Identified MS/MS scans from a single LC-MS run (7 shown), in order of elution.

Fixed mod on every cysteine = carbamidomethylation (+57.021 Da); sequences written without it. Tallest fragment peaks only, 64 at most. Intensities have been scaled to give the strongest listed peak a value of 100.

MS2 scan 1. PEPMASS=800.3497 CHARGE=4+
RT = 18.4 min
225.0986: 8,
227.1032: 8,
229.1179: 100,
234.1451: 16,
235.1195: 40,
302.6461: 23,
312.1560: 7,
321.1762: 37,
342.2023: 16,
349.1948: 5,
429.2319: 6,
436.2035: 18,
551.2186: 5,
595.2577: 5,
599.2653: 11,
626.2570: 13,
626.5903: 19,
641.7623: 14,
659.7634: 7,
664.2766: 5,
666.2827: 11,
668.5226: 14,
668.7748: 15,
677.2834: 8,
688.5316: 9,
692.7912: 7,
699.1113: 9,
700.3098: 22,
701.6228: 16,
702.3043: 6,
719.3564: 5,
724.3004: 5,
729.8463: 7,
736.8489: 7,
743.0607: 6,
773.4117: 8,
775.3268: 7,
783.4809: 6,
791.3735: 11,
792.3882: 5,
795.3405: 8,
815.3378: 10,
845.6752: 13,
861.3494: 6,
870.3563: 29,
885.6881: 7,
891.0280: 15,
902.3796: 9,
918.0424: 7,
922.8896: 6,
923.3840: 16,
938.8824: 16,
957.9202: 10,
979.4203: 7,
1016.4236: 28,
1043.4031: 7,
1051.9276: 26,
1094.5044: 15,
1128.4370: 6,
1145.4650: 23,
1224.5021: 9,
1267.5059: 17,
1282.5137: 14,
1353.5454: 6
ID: VEISPHSNTEPEHGEEAAHENSDTYDSSK at M+2
Chance of being right: 99%
PTMs: none
Calculated mass: 3195.3501 Da
Share of listed intensity explained: 75%
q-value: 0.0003
Neutral mass: 3197.370 Da (M+2 peak)
Matched peaks: internal HS 225.10, internal EP 227.10, b(2) 229.12, y(2) 234.15, internal PH 235.12, y(3) 321.18, b(3) 342.20, b(4) 429.23, y(4) 436.20, y(5) 599.27, y(17)³⁺ 626.26, y(17)³⁺ M+1 626.59, y(11)²⁺ 641.76, internal PHSNTE 666.28, y(12)-NH3²⁺ 668.77, y(12)²⁺ 677.28, y(6) 700.31, y(19)³⁺ 701.62, precursor-H2O⁴⁺ 795.34, y(7) 815.34, y(16)-H2O²⁺ 861.35, y(16)²⁺ 870.36, y(24)³⁺ 891.03, y(8) 902.38, y(25)³⁺ 923.38, y(17)²⁺ 938.88, b(18)²⁺ 957.92, y(9) 1016.42, y(19)-NH3²⁺ 1043.40, y(19)²⁺ 1051.93, b(10) 1094.50, y(10)-NH3 1128.44, y(10) 1145.47, y(23)²⁺ 1267.51, y(11) 1282.51, y(12) 1353.55

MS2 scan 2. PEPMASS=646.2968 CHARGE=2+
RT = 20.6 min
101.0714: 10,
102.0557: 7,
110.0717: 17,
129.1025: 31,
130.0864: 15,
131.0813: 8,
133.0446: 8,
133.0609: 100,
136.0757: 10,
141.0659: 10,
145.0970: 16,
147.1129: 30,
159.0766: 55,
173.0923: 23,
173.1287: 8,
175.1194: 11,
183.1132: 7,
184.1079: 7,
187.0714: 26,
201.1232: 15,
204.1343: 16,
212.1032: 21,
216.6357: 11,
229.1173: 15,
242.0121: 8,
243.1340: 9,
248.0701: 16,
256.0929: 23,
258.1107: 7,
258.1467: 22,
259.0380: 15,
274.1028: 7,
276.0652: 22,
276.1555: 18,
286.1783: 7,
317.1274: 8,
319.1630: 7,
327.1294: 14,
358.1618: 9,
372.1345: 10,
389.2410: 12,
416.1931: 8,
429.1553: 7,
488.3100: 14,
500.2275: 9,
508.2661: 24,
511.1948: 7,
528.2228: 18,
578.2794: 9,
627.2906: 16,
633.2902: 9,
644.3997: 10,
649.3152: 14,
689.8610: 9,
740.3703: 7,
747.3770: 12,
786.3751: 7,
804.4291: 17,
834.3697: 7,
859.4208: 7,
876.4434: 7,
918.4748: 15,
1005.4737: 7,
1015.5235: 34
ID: DCPNCGVVIEK at M+1
Chance of being right: 99%
PTMs: only the fixed ones
Calculated mass: 1289.5744 Da
Share of listed intensity explained: 37%
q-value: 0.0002
Neutral mass: 1290.579 Da (M+1 peak)
Matched peaks: imm. E 102.06, y(1)-H2O 129.10, y(1)-NH3 130.09, imm. C(cam) 133.04, y(1) 147.11, a(2) 248.07, y(2)-H2O 258.15, b(2) 276.07, y(2) 276.16, internal CGV 317.13, internal CPN 372.13, y(3) 389.24, internal PNCG 429.16, y(4) 488.31, y(9)²⁺ 508.27, internal PNCGV 528.22, internal PNCGVV 627.29, y(6) 644.40, y(7) 804.43, y(8) 918.47, y(9) 1015.52

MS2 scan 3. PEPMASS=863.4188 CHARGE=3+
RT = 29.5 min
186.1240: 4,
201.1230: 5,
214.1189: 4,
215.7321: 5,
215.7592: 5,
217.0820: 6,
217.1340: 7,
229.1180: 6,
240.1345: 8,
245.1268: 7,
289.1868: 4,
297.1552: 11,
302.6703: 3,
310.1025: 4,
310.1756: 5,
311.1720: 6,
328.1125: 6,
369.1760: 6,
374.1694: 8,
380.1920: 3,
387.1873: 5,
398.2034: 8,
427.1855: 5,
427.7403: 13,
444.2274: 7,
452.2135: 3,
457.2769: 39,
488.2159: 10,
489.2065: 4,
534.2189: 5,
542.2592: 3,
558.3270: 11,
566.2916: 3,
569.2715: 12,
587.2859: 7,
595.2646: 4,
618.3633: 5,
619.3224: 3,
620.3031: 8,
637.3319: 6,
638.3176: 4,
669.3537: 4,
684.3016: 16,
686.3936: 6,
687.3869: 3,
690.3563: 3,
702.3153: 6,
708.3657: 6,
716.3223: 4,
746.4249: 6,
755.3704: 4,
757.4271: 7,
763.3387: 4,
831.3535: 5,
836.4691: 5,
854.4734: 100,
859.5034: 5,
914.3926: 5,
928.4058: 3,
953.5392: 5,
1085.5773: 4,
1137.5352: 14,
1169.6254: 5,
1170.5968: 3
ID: EEKM[Oxidation]PAPFENVEDTVPAQTPAAAK at M+2
Chance of being right: 98%
PTMs: oxidation on M4
Calculated mass: 2585.2319 Da
Share of listed intensity explained: 72%
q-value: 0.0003
Neutral mass: 2587.235 Da (M+2 peak)
Matched peaks: internal NV-CO 186.12, y(2)-NH3 201.12, internal NV 214.12, internal DT 217.08, internal PF-CO 217.13, internal VE 229.12, internal PAA 240.13, internal PF 245.13, y(3) 289.19, internal PAQ 297.16, internal PAAA 311.17, b(3)-H2O 369.18, internal PFE 374.17, b(3) 387.19, internal PAQT 398.20, y(9)²⁺ 427.74, internal KM[Oxidation]PA 444.23, y(5) 457.28, internal PFEN 488.22, b(4) 534.22, internal PAPFE 542.26, y(6) 558.33, internal PAQTPA 566.29, internal PFENV 587.29, b(10)²⁺ 595.26, b(6)-CH4SO 638.32, y(7)-NH3 669.35, b(6)-H2O 684.30, y(7) 686.39, y(14)-H2O²⁺ 690.36, b(6) 702.32, internal PFENVE 716.32, y(8) 757.43, y(9)-H2O 836.47, y(9) 854.47, y(10) 953.54, y(12) 1169.63

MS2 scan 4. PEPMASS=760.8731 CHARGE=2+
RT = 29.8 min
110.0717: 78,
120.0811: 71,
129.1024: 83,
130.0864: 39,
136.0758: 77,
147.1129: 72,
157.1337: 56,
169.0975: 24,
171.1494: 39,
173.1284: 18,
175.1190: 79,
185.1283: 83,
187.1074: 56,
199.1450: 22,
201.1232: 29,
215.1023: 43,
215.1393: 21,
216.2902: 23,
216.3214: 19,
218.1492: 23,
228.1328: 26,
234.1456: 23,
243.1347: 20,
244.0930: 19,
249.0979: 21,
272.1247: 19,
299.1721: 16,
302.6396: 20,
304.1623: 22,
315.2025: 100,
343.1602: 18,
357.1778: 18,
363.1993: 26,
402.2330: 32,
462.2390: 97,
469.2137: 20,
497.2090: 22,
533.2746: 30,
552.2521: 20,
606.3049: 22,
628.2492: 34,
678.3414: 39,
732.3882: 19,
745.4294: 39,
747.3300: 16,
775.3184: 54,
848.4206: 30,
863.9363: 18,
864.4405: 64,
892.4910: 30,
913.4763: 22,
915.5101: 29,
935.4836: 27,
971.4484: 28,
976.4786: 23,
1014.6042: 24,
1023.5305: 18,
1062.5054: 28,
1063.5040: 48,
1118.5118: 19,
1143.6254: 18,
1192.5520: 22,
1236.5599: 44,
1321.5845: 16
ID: AGSGSHMFPVFSPAK at M+1
Chance of being right: 99%
PTMs: none
Calculated mass: 1518.7289 Da
Share of listed intensity explained: 35%
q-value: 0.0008
Neutral mass: 1519.732 Da (M+1 peak)
Matched peaks: imm. H 110.07, imm. F 120.08, y(1)-H2O 129.10, y(1)-NH3 130.09, y(1) 147.11, y(2)-NH3 201.12, y(2) 218.15, y(3) 315.20, y(4) 402.23, a(6) 469.21, b(6) 497.21, b(7) 628.25, y(7) 745.43, b(8) 775.32, y(8) 892.49, b(10) 971.45, y(9) 1023.53, b(11) 1118.51

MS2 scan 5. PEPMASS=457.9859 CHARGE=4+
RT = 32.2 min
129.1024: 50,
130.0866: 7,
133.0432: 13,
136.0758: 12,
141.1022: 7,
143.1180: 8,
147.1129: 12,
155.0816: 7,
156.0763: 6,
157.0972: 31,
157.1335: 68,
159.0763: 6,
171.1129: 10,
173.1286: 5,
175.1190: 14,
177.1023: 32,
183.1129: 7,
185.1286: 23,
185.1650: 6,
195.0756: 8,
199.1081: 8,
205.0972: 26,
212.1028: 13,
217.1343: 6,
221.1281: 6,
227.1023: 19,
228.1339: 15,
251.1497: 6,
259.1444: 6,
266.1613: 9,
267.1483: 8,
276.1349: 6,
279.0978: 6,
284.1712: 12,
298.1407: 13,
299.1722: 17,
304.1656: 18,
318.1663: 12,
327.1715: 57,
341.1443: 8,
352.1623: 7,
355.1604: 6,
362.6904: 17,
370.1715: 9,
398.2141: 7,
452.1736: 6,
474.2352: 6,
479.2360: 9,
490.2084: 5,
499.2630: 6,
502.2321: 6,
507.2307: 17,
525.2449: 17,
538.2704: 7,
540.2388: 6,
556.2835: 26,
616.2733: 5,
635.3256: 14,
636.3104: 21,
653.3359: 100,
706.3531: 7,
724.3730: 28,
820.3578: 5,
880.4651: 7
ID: AINPEAGFFGVAPGTNHK at M+2
Chance of being right: 99%
PTMs: none
Calculated mass: 1825.9111 Da
Share of listed intensity explained: 67%
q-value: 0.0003
Neutral mass: 1827.914 Da (M+2 peak)
Matched peaks: y(1)-H2O 129.10, y(1)-NH3 130.09, internal VA-CO 143.12, y(1) 147.11, internal PG 155.08, internal GV 157.10, a(2) 157.13, internal GT 159.08, internal VA 171.11, internal GF-CO 177.10, b(2) 185.13, internal PE-CO 199.11, internal GF 205.10, internal NP 212.10, internal PE 227.10, internal IN 228.13, y(2)-H2O 266.16, y(2)-NH3 267.15, internal AGF 276.13, y(2) 284.17, internal PEA 298.14, b(3) 299.17, internal FGV 304.17, y(6)-H2O²⁺ 318.17, y(6)²⁺ 327.17, internal NPE 341.14, internal PEAG 355.16, y(7)²⁺ 362.69, internal PGTN 370.17, y(3) 398.21, y(4) 499.26, internal PEAGF 502.23, internal PGTNH 507.23, y(5)-H2O 538.27, y(5) 556.28, y(7) 724.37, y(9) 880.47

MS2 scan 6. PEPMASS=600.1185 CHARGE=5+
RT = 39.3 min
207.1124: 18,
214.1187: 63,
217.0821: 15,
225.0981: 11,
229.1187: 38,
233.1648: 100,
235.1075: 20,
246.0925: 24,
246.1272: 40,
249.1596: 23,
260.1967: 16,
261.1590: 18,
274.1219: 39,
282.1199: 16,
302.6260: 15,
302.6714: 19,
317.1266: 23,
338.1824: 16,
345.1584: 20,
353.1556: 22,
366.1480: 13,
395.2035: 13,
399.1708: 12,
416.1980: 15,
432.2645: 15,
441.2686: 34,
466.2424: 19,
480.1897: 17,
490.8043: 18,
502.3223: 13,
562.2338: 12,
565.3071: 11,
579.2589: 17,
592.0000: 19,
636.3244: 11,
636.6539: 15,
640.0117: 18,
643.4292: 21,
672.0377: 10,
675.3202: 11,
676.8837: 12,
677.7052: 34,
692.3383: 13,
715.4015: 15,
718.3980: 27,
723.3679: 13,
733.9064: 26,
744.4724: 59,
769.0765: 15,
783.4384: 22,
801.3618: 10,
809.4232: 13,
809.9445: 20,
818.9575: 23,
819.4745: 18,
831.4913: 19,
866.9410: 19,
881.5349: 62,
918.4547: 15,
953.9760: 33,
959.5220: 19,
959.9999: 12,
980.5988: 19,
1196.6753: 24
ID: VNMAYLCIIGSHAVNGVSEVHTNILKR at M+1
Chance of being right: 99%
PTMs: only the fixed ones
Calculated mass: 2994.5532 Da
Share of listed intensity explained: 68%
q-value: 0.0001
Neutral mass: 2995.556 Da (M+1 peak)
Matched peaks: internal AY-CO 207.11, b(2) 214.12, internal SE 217.08, internal SH 225.10, internal EV 229.12, internal AY 235.11, internal NM 246.09, internal LC-CO 246.13, internal LC 274.12, internal GSH 282.12, internal NMA 317.13, internal VHT 338.18, b(3) 345.16, internal HTN 353.16, internal MAY 366.15, internal IGSH 395.20, b(4)-NH3 399.17, b(4) 416.20, y(7)-H2O²⁺ 432.26, y(7)²⁺ 441.27, internal HTNI 466.24, internal NMAY 480.19, y(8)²⁺ 490.80, b(5)-NH3 562.23, b(5) 579.26, y(16)³⁺ 592.00, y(18)³⁺ 640.01, y(5) 643.43, b(6)-NH3 675.32, y(12)²⁺ 676.88, y(19)³⁺ 677.71, b(6) 692.34, y(20)³⁺ 715.40, y(13)²⁺ 733.91, y(6) 744.47, y(14)²⁺ 783.44, y(15)-H2O²⁺ 809.94, y(15)²⁺ 818.96, y(7) 881.53, y(18)²⁺ 959.52, y(8) 980.60, y(10) 1196.68

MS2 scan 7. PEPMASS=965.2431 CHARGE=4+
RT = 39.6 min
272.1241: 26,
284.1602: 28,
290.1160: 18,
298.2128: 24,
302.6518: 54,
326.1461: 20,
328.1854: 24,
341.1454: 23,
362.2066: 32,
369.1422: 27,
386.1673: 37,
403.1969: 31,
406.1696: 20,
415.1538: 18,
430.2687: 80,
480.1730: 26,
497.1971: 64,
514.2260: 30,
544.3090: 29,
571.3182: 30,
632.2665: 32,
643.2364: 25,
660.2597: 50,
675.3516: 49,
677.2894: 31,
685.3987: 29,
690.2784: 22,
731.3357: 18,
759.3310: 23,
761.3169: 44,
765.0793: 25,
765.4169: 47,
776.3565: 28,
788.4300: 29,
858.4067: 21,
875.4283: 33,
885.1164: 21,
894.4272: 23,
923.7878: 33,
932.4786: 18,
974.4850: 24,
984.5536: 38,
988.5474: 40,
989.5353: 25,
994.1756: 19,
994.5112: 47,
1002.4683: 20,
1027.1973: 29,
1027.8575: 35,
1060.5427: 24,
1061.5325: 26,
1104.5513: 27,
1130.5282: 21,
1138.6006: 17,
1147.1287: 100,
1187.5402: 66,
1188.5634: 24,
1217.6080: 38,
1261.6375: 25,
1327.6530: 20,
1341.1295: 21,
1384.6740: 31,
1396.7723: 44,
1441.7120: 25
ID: VGDNQYVVVIDMNDPNNPTKRPITADSIIMNPVSK at M+3
Chance of being right: 95%
PTMs: none
Calculated mass: 3853.9343 Da
Share of listed intensity explained: 60%
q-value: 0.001
Neutral mass: 3856.943 Da (M+3 peak)
Matched peaks: b(3) 272.12, internal PVS 284.16, internal VVV 298.21, internal PNN 326.15, internal VID 328.19, internal YVV 362.21, b(4)-NH3 369.14, b(4) 386.17, internal NQY 406.17, internal GDNQ 415.15, y(4) 430.27, b(5)-NH3 497.20, b(5) 514.23, y(5) 544.31, b(6)-NH3 660.26, y(6) 675.35, b(6) 677.29, b(7)-NH3 759.33, y(21)³⁺ 765.08, y(21)³⁺ M+1 765.42, b(7) 776.36, y(7) 788.43, b(8)-NH3 858.41, b(8) 875.43, y(24)³⁺ 885.12, b(9) 974.49, y(18)²⁺ 984.55, y(9) 988.55, y(27)³⁺ 994.18, y(27)³⁺ M+1 994.51, y(28)³⁺ 1027.20, b(30)³⁺ 1104.55, y(21)-NH3²⁺ 1138.60, y(21)²⁺ 1147.13, y(23)²⁺ 1261.64, y(25)²⁺ 1384.67

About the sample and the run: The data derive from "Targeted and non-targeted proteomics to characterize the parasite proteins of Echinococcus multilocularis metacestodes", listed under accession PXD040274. Sample source (organism): Echinococcus multilocularis. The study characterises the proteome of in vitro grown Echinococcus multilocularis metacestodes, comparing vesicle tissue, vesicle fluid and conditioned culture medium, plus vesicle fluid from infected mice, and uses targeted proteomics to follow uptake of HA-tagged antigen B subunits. Vesicle tissue lysed in 8 M urea, reduced, alkylated, short SDS-PAGE, lane cut into five slices, in-gel trypsin digestion; nanoLC C18 40-min gradient on Q Exactive, data-dependent top-10 label-free acquisition. The proteins had been digested by trypsin. Fragmentation was done with HCD.